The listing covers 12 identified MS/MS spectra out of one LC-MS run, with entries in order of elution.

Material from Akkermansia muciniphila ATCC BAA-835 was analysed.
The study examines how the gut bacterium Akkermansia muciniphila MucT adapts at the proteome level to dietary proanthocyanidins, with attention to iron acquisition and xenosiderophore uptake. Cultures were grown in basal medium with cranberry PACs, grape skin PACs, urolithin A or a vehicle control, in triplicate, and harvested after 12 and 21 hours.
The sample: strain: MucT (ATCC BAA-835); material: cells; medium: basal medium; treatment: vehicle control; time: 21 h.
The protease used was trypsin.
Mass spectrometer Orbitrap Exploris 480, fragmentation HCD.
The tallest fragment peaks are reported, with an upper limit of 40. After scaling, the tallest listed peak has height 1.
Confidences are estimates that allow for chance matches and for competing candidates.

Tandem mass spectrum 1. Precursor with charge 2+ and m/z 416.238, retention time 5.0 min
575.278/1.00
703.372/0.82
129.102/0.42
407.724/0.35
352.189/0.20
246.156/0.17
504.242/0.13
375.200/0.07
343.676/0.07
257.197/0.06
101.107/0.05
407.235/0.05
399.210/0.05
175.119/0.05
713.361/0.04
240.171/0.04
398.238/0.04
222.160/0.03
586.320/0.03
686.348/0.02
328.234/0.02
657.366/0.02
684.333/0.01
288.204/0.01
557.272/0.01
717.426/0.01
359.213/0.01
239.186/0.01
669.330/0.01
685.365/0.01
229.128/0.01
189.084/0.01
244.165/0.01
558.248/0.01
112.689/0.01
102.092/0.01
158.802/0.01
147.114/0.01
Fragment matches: y_1 +R = 175.119; y_2 +A = 246.156; y_3 +E = 375.200; y_4 +E = 504.242; y_5 +A = 575.278; y_6 +K = 703.372; y_6^2+ = 352.189; b_2 +KK = 257.197; b_3 +A = 328.234; b_5 +EE = 586.320; y_2-NH3 = 229.128; y_5-H2O = 557.272; y_5-NH3 = 558.248; y_6-H2O = 685.365; y_6-NH3 = 686.348; y_6-NH3^2+ = 343.676; b_2-H2O = 239.186; b_2-NH3 = 240.171; a_1 = 101.107; p-H2O^2+ = 407.235; p-NH3^2+ = 407.724
Candidate: KKAEEAR
Assignment confidence: 99%
Modified residues: none | Share of listed intensity explained: 82%

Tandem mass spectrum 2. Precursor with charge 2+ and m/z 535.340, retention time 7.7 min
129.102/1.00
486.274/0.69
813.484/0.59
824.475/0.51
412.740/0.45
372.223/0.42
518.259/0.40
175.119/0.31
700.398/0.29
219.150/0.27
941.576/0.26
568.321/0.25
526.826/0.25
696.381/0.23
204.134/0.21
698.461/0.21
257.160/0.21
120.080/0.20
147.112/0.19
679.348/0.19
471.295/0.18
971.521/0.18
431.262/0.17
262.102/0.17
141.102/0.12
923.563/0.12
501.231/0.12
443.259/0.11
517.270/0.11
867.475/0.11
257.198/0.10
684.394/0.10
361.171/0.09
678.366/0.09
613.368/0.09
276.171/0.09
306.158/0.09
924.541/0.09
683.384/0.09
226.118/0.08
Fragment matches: y_1 +K = 147.112; y_3 +PQ = 372.223; y_4 +A = 443.259; y_6 +GI = 613.368; y_7 +S = 700.398; y_8 +L = 813.484; y_9 +K = 941.576; y_9^2+ = 471.295; b_2 +KK = 257.198; b_7 = 698.461; b_9 +PQ = 923.563; y_1-H2O = 129.102; y_2-H2O = 257.160; y_9-NH3 = 924.541; p-NH3^2+ = 526.826
Candidate: KKLSGIAPQK
Assignment confidence: 99%
Modified residues: none | Share of listed intensity explained: 44%
Apparently also in the isolation window: VFKQHGGIGK, 2+, precursor 535.81. Ions: y_2 = 204.134; y_5 = 431.262; y_6 = 568.321; y_7 = 696.381; y_8 = 824.475

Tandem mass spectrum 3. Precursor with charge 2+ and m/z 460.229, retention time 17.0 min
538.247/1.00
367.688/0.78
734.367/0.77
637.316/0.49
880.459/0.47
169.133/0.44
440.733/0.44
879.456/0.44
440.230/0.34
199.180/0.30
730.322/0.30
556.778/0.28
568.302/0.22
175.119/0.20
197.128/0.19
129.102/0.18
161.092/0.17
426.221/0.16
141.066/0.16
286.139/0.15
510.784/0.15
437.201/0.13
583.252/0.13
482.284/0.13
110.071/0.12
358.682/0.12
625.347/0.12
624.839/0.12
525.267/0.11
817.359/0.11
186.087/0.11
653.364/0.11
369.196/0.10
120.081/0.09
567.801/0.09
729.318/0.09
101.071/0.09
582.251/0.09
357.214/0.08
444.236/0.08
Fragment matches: y_1 +R = 175.119; y_3 +MM = 437.201; y_4 +T = 538.247; y_5 +V = 637.316; y_6 +P = 734.367; y_6^2+ = 367.688; b_3 +GGA = 186.087; y_6-H2O^2+ = 358.682
Candidate: GGAPVTMMR
Assignment confidence: 99%
Modified residues: none | Share of listed intensity explained: 37%

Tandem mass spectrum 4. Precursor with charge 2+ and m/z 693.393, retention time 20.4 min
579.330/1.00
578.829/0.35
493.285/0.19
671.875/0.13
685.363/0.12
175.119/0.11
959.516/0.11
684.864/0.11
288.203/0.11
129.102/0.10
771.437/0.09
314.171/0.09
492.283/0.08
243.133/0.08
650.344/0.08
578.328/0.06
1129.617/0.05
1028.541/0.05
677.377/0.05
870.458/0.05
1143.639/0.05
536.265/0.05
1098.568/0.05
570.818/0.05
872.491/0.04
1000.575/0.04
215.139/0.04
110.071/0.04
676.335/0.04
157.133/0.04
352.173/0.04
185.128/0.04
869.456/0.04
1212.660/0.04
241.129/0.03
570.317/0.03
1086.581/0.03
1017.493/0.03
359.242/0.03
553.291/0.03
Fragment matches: y_6 = 771.437; y_7 +T = 872.491; y_8 +S = 959.516; y_10 +AL = 1143.639; b_2 +LE = 243.133; b_3 +A = 314.171; y_1-H2O = 129.102; a_2 = 215.139; p-NH3^2+ = 684.864; p-NH3^2+ 13C = 685.363
Candidate: LEALSTPELREK
Assignment confidence: 90%
Modified residues: none | Share of listed intensity explained: 22%

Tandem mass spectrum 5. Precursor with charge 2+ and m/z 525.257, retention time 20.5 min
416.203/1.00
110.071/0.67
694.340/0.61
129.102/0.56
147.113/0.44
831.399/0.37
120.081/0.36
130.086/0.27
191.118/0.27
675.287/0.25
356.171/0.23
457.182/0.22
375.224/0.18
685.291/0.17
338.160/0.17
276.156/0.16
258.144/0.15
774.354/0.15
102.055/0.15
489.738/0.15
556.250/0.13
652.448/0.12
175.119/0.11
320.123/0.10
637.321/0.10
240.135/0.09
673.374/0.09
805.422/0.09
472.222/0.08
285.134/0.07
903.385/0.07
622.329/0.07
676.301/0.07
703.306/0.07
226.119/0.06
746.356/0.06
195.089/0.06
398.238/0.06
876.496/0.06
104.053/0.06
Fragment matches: y_1 +K = 147.113; y_2 +E = 276.156; y_3 +V = 375.224; y_5 +FD = 637.321; y_6 +G = 694.340; y_7 +H = 831.399; y_7^2+ = 416.203; y_8^2+ +F = 489.738; b_3 +AFH = 356.171; b_6 +GFD = 675.287; b_7 +V = 774.354; y_1-H2O = 129.102; y_1-NH3 = 130.086; y_2-H2O = 258.144; b_3-H2O = 338.160; a_2 = 191.118; a_7 = 746.356; int HG = 195.089; int FH = 285.134; int GFD = 320.123; int HGFD = 457.182; immonium E = 102.055; immonium H = 110.071; immonium F = 120.081
Candidate: AFHGFDVEK
Assignment confidence: 99%
Modified residues: none | Share of listed intensity explained: 83%

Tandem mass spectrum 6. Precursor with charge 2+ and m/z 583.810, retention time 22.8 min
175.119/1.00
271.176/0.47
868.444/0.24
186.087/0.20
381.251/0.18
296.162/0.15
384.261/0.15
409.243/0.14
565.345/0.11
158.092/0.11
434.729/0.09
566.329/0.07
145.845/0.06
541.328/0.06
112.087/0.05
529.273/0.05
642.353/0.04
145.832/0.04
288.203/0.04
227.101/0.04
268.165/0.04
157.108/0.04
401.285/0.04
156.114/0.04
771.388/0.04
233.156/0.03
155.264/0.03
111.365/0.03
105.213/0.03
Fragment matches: y_1 +R = 175.119; y_4 +PQE = 529.273; y_5 +L = 642.353; y_7 +PE = 868.444; y_7^2+ = 434.729; b_2 +GQ = 186.087; y_1-H2O = 157.108; a_2 = 158.092; a_3 = 271.176; int PE = 227.101; immonium R-NH3 = 112.087
Candidate: GQIPELPQER
Assignment confidence: 99%
Modified residues: none | Share of listed intensity explained: 65%

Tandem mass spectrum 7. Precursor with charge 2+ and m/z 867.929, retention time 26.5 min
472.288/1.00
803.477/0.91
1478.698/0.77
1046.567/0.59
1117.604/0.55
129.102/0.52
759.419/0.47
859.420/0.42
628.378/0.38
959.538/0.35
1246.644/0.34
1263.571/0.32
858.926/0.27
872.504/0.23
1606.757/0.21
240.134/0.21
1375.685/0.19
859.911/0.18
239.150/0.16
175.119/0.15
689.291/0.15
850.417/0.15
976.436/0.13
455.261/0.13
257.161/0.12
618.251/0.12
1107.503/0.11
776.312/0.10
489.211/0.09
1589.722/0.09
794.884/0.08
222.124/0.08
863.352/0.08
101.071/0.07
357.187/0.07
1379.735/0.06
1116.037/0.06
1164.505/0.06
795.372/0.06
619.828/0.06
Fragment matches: y_1 +R = 175.119; y_4 +PSL = 472.288; y_6 +GV = 628.378; y_7 +M = 759.419; y_8 +I = 872.504; y_9 +S = 959.538; y_10 +S = 1046.567; y_11 +A = 1117.604; y_12 +E = 1246.644; y_13 +E = 1375.685; y_14 +C = 1478.698; y_15 +Q = 1606.757; b_2 +KQ = 257.161; b_4 +CE = 489.211; b_5 +E = 618.251; b_6 +A = 689.291; b_8 +SS = 863.352; b_9 +I = 976.436; b_11 +MG = 1164.505; b_12 +V = 1263.571; y_4-NH3 = 455.261; y_15-NH3 = 1589.722; y_15-H2O^2+ = 794.884; y_15-NH3^2+ = 795.372; b_2-H2O = 239.150; b_2-NH3 = 240.134; p-H2O^2+ = 858.926; p-NH3^2+ = 859.420; immonium Q = 101.071
Candidate: KQCEEASSIMGVPSLR
Assignment confidence: 99%
Modified residues: none | Share of listed intensity explained: 77%

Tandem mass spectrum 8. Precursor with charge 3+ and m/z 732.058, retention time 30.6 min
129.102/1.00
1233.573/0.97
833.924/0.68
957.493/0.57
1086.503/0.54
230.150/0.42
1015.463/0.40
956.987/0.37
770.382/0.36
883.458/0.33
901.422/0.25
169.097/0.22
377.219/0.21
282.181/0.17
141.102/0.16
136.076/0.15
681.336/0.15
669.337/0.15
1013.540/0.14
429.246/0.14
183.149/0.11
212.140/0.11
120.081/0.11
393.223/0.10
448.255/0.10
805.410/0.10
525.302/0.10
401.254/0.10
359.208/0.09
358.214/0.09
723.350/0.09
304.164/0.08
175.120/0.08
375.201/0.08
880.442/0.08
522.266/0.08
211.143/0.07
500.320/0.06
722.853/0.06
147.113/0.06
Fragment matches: y_1 +K = 147.113; y_4 +YSK = 525.302; y_15^2+ = 805.410; y_16^2+ +G = 833.924; y_17^2+ +V = 883.458; y_18^2+ +F = 956.987; y_19^2+ +I = 1013.540; b_2 +AP = 169.097; b_3 +I = 282.181; b_4 +F = 429.246; y_1-H2O = 129.102; a_2 = 141.102; a_4 = 401.254; int FVG = 304.164; int PIF = 358.214; immonium F = 120.081; immonium Y = 136.076; y_18^2+ 13C = 957.493
Candidate: APIFVGGGVVFGPRPCDYSKK
Assignment confidence: 90%
Modified residues: none | Share of listed intensity explained: 50%

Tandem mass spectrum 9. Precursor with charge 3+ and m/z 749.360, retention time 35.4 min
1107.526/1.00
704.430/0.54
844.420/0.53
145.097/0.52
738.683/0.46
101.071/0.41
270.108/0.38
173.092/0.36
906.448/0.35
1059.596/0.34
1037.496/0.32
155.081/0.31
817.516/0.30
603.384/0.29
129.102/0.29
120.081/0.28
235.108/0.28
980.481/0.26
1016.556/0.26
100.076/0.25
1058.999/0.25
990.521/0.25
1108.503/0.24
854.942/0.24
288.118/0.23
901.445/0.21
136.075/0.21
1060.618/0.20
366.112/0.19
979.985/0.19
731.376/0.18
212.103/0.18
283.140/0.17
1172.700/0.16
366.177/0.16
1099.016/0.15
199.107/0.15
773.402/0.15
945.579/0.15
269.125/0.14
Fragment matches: y_6 = 603.384; y_7 +T = 704.430; y_8 +L = 817.516; y_9 +Q = 945.579; y_11 +LN = 1172.700; y_15^2+ = 854.942; y_16^2+ +C = 906.448; y_17^2+ +F = 979.985; y_18^2+ +D = 1037.496; b_2 +AT = 173.092; b_3 +D = 288.118; y_1-H2O = 129.102; b_2-H2O = 155.081; b_3-H2O = 270.108; a_2 = 145.097; int DFC = 366.112; immonium Q = 101.071; immonium F = 120.081; immonium Y = 136.075; y_17^2+ 13C = 980.481
Candidate: ATDFCYEDELNQLTGTGKLK
Assignment confidence: 99%
Modified residues: none | Share of listed intensity explained: 52%

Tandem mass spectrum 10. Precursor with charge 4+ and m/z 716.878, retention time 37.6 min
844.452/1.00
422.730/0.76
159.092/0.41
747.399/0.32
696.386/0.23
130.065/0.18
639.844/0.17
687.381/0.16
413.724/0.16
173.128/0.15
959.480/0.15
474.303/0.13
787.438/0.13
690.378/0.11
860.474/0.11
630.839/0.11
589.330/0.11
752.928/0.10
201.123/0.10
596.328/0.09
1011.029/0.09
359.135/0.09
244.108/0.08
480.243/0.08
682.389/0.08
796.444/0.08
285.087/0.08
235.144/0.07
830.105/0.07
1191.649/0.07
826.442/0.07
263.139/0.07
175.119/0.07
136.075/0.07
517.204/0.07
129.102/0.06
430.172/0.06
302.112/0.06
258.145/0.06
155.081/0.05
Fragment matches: y_1 +R = 175.119; y_4 +SVI = 474.303; y_5 +D = 589.330; y_6 +T = 690.378; y_7 +G = 747.399; y_8 +P = 844.452; y_8^2+ = 422.730; y_9 +D = 959.480; y_9^2+ = 480.243; b_2 +SL = 201.123; b_3 +G = 258.145; b_12 = 1191.649; b_12^2+ = 596.328; b_13^2+ +S = 639.844; b_14^2+ +I = 696.386; b_15^2+ +I = 752.928; b_16^2+ +S = 796.444; b_18^2+ +AG = 860.474; b_20^2+ +WD = 1011.029; y_8-H2O = 826.442; y_8-H2O^2+ = 413.724; b_13-H2O^2+ = 630.839; b_14-H2O^2+ = 687.381; b_16-H2O^2+ = 787.438; a_2 = 173.128; int PG = 155.081; int GW = 244.108; int WD = 302.112; int GWD = 359.135; int AGWD = 430.172; immonium W = 159.092
Candidate: SLGAQAIKHDAVSIISAGWDPGTDSVIR
Assignment confidence: 99%
Modified residues: none | Share of listed intensity explained: 88%

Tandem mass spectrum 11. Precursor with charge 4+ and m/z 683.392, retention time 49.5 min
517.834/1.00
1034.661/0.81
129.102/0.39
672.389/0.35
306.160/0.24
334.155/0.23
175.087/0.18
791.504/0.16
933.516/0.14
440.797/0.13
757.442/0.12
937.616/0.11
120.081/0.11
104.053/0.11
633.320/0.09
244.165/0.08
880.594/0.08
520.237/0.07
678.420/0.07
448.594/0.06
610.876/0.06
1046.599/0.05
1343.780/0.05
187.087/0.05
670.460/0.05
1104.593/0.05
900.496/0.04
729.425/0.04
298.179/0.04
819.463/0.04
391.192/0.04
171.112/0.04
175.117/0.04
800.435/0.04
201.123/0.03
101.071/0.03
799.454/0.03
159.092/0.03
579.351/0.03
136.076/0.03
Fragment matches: y_1 +R = 175.117; y_8 = 933.516; y_9 +I = 1046.599; y_12 +PSL = 1343.780; y_12^2+ = 672.389; y_12^3+ = 448.594; y_14^2+ +GL = 757.442; b_7 = 819.463; b_10 +LDG = 1104.593; immonium M = 104.053; immonium Y = 136.076
Candidate: LYKLVDSLDGLGLPSLIGMDKLTLR
Assignment confidence: 90%
Modified residues: none | Share of listed intensity explained: 20%

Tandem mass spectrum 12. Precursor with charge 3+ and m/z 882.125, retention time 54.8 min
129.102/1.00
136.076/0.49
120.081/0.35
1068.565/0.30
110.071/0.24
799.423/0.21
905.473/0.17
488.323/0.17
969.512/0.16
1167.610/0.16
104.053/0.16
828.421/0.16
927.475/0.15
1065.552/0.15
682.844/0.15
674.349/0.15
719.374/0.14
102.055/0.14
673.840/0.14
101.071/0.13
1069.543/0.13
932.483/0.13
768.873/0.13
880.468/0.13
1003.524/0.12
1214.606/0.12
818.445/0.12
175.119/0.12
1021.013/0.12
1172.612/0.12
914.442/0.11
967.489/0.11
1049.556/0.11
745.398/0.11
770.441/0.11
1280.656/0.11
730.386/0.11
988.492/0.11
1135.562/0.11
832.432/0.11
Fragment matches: y_7 = 719.374; y_9 +SV = 905.473; y_11 +VY = 1167.610; y_15^2+ = 799.423; y_20^2+ = 1021.013; b_7 = 818.445; b_13^2+ = 682.844; y_1-H2O = 129.102; b_13-H2O^2+ = 673.840; b_14-H2O^2+ = 730.386; immonium E = 102.055; immonium Y = 136.076
Candidate: LGNYRLTASATDTLVYSVLAECGVK
Assignment confidence: 90%
Modified residues: none | Share of listed intensity explained: 42%